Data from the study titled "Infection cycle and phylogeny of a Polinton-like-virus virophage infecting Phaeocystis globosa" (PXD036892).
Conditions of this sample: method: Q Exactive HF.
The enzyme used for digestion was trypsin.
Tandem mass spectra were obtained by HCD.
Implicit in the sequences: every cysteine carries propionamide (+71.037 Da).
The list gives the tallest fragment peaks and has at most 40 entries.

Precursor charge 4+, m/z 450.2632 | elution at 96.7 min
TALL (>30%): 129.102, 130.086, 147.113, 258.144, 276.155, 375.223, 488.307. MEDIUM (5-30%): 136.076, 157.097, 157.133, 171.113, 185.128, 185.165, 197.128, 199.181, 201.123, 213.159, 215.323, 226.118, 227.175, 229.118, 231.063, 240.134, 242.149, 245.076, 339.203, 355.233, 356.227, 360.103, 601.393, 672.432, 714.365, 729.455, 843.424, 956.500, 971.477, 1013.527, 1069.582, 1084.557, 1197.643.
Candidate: KNLKDDELLGALIVEK - 99%
Modifications: none
Chemical formula: C80H140N20O26
Monoisotopic mass: 1797.0248 Da
Precursor mass error: -0.6 ppm
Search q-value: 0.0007
Precursor neutral mass: 1797.024 Da
What each peak is: 129.102 -> y1-H2O | 130.086 -> y1-NH3 | 147.113 -> y1 | 157.133 -> int(AL-CO) | 171.113 -> int(LG) | 185.128 -> int(AL) | 185.165 -> int(IV-CO) | 199.181 -> int(LL-CO) | 201.123 -> int(VE-CO) | 213.159 -> int(IV) | 226.118 -> b2-NH3 | 227.175 -> int(LL) | 229.118 -> int(VE) | 231.063 -> int(DD) | 242.149 -> int(LGA) | 245.076 -> int(DE) | 258.144 -> y2-H2O | 276.155 -> y2 | 339.203 -> b3-NH3 | 355.233 -> int(LLGA) | 356.227 -> b3 | 360.103 -> int(DDE) | 375.223 -> y3 | 488.307 -> y4 | 601.393 -> y5 | 672.432 -> y6 | 714.365 -> b6 | 729.455 -> y7 | 843.424 -> b7 | 956.500 -> b8 | 1069.582 -> b9 | 1197.643 -> b11